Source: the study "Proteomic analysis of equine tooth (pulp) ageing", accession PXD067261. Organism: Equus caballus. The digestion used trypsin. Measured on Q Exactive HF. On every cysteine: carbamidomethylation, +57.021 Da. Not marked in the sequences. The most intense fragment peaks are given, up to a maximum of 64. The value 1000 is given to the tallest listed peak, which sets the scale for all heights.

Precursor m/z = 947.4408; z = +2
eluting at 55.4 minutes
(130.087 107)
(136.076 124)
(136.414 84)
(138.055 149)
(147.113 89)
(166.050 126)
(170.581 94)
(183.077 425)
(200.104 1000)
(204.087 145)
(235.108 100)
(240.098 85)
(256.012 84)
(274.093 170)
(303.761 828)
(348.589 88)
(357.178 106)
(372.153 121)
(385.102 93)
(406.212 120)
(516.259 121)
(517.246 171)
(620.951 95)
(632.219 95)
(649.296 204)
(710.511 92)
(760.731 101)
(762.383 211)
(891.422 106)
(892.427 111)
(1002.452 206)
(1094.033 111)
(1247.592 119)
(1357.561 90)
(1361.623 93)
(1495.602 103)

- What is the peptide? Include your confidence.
  AQADFNDLQELDQQMK
Estimated probability: 0.99

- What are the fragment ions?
  147.113 y1; 406.212 y3; 649.296 y5; 762.383 y6; 891.422 y7; 1247.592 y10; 1361.623 y11; 200.104 b2; 130.087 y1-NH3; 516.259 y4-H2O; 517.246 y4-NH3; 1002.452 y8-NH3; 183.077 b2-NH3; 357.178 internal DLQ; 372.153 internal DQQ; 892.427 y7 13C